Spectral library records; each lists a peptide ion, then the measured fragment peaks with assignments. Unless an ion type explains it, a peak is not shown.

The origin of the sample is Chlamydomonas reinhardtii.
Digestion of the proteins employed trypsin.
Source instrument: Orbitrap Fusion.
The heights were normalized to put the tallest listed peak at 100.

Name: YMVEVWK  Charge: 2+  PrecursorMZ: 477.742
mass=130.086, height=10 y1-NH3
mass=136.076, height=100 Imm-Y
mass=147.113, height=14 y1
mass=159.092, height=20 Imm-W
mass=201.123, height=10 internal VE-CO
mass=229.118, height=24 internal VE
mass=267.116, height=83 a2
mass=295.111, height=20 b2
mass=316.165, height=11 y2-NH3
mass=328.186, height=12 internal VEV
mass=333.192, height=70 y2
mass=360.158, height=10 internal MVE
mass=394.180, height=6 b3
mass=432.260, height=27 y3
mass=459.226, height=10 internal MVEV
mass=561.302, height=21 y4
mass=660.371, height=98 y5
mass=791.413, height=37 y6
Estimated confidence: 0.99

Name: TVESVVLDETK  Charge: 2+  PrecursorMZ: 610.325
mass=173.128, height=100 a2
mass=201.123, height=29 b2
mass=248.159, height=8 y2
mass=492.229, height=14 y4
mass=605.314, height=17 y5
mass=704.382, height=18 y6
mass=803.451, height=13 y7
mass=890.481, height=18 y8
mass=1019.524, height=51 y9
Estimated confidence: 0.99

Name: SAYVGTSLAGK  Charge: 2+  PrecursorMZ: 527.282
mass=129.102, height=6 y1-H2O
mass=131.081, height=28 a2
mass=136.076, height=78 Imm-Y
mass=159.076, height=14 b2
mass=204.134, height=10 y2
mass=235.144, height=34 internal YV-CO
mass=263.139, height=15 internal YV
mass=275.171, height=18 y3
mass=322.140, height=28 b3
mass=448.248, height=11 y9^2+
mass=518.278, height=6 precursor-H2O^2+
mass=576.335, height=10 y6
mass=615.346, height=8 y7-H2O
mass=633.356, height=100 y7
mass=732.426, height=46 y8
mass=895.486, height=31 y9
Estimated confidence: 0.99

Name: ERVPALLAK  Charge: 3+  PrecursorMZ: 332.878
mass=129.102, height=51 y1-H2O
mass=130.086, height=44 y1-NH3
mass=147.113, height=56 y1
mass=199.180, height=25 internal LL-CO
mass=218.150, height=78 y2
mass=227.175, height=12 internal LL
mass=268.140, height=18 b2-H2O
mass=269.124, height=37 b2-NH3
mass=286.151, height=55 b2
mass=298.213, height=10 internal ALL
mass=331.233, height=42 y3
mass=357.224, height=41 a3
mass=367.209, height=33 b3-H2O
mass=385.219, height=100 b3
mass=444.317, height=22 y4
mass=525.313, height=44 a5
mass=535.297, height=22 b5-H2O
mass=553.309, height=66 b5
mass=638.400, height=13 a6
mass=666.395, height=20 b6
Estimated confidence: 0.99